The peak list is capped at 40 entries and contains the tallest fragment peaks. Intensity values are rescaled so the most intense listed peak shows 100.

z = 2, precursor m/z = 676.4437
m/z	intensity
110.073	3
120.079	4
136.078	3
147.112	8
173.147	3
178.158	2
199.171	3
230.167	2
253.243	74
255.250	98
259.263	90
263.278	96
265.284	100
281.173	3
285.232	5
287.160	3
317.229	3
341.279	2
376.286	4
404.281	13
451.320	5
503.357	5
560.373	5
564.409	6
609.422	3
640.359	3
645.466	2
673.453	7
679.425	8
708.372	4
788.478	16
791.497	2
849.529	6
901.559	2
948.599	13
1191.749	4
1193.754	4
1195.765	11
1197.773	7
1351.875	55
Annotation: y1 = 451.320 | y2 = 564.409 | y3 = 679.425 | y5 = 849.529 | y6 = 948.599 | b1 = 404.281 | b2 = 503.357 | b3 = 560.373 | b4 = 673.453 | b5 = 788.478 | b6 = 901.559 | a1 = 376.286 | p = 1351.875
Likeliest peptide: (tmtpro)-VVGIDLK(tmtpro) (fairly confident)
Mods: a TMTpro tag on the N-terminus and a TMTpro tag on K7; Chemical formula: C50[13C]14H112N10[15N]4O16; Theoretical neutral mass: 1350.8732 Da; Error: -0.2 ppm; Cleavages seen: 6 of 6; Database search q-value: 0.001; Neutral mass: 1350.873 Da; Residues the ladder does not order: none

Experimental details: The origin of the sample is Cricetulus griseus. Sample details: run type: fraction series; strain: CHO-K1 GS; material: cells; extract: tryptic peptides, high pH reversed-phase fraction; fraction: fraction 3. Proteins were digested with trypsin. Mass spectrometer: timsTOF Pro.